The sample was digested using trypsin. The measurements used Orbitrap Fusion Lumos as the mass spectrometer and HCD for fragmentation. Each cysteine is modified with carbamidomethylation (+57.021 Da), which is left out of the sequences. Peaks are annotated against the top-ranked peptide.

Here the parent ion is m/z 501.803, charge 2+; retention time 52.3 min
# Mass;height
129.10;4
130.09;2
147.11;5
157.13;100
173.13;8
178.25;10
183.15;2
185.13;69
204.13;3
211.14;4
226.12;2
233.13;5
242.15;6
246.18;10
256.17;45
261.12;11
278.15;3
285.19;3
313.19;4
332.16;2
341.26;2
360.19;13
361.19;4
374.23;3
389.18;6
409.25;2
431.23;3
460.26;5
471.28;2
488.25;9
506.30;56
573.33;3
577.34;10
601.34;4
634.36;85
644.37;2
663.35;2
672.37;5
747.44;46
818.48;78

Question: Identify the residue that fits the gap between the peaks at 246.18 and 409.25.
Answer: Measured gap 163.07 versus residue mass 163.06: a match to tyrosine (Y).

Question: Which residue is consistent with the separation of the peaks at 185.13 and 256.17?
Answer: It works out to 71.04, which fits alanine (A) (residue mass 71.04).

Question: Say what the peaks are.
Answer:
147.11 y1 +K
246.18 y2 +V
409.25 y3 +Y
506.30 y4 +P
577.34 y5 +A
634.36 y6 +G
747.44 y7 +L
374.23 y7++
818.48 y8 +A
185.13 b2 +AL
256.17 b3 +A
129.10 y1-H2O
130.09 y1-NH3
157.13 a2
226.12 int GAP
233.13 int PY-CO
242.15 int ALG
261.12 int PY
313.19 int ALGA
332.16 int APY
360.19 int PYV
389.18 int GAPY
431.23 int APYV

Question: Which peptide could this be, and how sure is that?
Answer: ALALGAPYVK
Match probability: 0.99

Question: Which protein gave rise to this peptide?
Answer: Glutamate synthase (NADPH) GltB2 subunit (Moth_1179, Q2RJ96), residues 399 to 408; number of other genes with the same peptide: 3.

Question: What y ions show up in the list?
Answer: y1, y2, y3, y4, y5, y6, y7 and y8.

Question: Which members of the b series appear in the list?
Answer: b2 and b3.